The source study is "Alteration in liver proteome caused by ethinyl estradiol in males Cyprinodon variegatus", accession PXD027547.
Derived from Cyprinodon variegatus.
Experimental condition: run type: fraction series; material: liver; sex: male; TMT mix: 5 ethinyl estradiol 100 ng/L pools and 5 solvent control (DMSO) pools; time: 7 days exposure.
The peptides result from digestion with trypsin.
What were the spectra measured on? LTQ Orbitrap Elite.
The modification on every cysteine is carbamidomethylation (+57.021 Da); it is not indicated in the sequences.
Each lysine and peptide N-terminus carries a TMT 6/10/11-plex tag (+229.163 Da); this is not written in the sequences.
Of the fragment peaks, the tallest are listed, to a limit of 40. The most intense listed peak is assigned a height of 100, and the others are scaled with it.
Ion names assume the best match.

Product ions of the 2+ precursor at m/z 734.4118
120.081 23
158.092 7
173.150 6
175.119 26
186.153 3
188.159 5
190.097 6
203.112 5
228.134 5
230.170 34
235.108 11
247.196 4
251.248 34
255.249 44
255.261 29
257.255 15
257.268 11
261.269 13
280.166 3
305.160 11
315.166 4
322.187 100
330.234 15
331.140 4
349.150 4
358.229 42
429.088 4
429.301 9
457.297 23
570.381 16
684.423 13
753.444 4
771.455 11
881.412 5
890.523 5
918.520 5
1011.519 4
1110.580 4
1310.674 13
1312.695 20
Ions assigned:
175.12	y1 +R
322.19	y2 +F
1011.52	y8
358.23	b1 +Q
457.30	b2 +V
570.38	b3 +I
684.42	b4 +N
771.46	b5 +S
918.52	b6 +F
158.09	y1-NH3
305.16	y2-NH3
881.41	y7-NH3
753.44	b5-H2O
330.23	a1
429.30	a2
890.52	a6
228.13	int. IN
235.11	int. SF
315.17	int. INS
331.14	int. NSF-H2O
349.15	int. NSF
120.08	imm. F
230.17	tag ion
First choice: QVINSFLDFR (very strong, 99%)
Mods: only the fixed ones
Molecular formula: C65[13C]4H107N16[15N]O18
Intensity explained: 63%
Bonds covered: 8 of 9
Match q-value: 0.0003
From protein: N-acyl-aliphatic-L-amino acid amidohydrolase (A0A3Q2D1Z6)
Residues: 232-241
Species: Cyprinodon variegatus
Neutral mass: 1466.809 Da